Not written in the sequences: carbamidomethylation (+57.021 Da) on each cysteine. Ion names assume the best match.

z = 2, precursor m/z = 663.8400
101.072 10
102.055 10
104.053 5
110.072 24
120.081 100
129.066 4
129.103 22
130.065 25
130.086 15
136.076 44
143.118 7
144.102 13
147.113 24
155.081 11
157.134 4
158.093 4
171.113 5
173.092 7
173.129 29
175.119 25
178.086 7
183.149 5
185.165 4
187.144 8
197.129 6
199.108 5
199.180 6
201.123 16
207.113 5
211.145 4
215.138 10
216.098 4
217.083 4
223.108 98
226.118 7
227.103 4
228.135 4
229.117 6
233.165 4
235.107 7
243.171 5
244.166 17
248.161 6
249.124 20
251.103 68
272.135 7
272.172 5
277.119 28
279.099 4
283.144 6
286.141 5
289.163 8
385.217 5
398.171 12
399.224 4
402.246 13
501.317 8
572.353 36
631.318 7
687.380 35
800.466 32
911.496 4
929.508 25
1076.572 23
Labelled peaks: immonium F at 120.081; a2 at 223.108; b2 at 251.103; immonium Y at 136.076; y5 at 572.353; y6 at 687.380; y7 at 800.466; internal FE at 277.119; y1 at 175.119; y8 at 929.508; y9 at 1076.572; internal FE-CO at 249.124; internal LD-CO at 201.123; y3 at 402.246; b3 at 398.171; immonium E at 102.055; y4 at 501.317; y2 at 289.163; y2-NH3 at 272.135; internal AV-CO at 143.118; internal LD at 229.117; internal DAV at 286.141; internal AV at 171.113; y3-NH3 at 385.217; internal LN at 228.135; y8-H2O at 911.496; y1-NH3 at 158.093; internal LDAV at 399.224
Peptide call: SYFELDAVLNR - 99%
Calculated mass: 1325.6616 Da
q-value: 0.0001
Precursor neutral mass: 1325.665 Da
Order not fixed by the main ion series: S1-Y2

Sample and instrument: The study covers Caenorhabditis elegans and Homo sapiens. Proteolysis was carried out with trypsin. Precursors were fragmented using HCD; instrument: Q Exactive HF.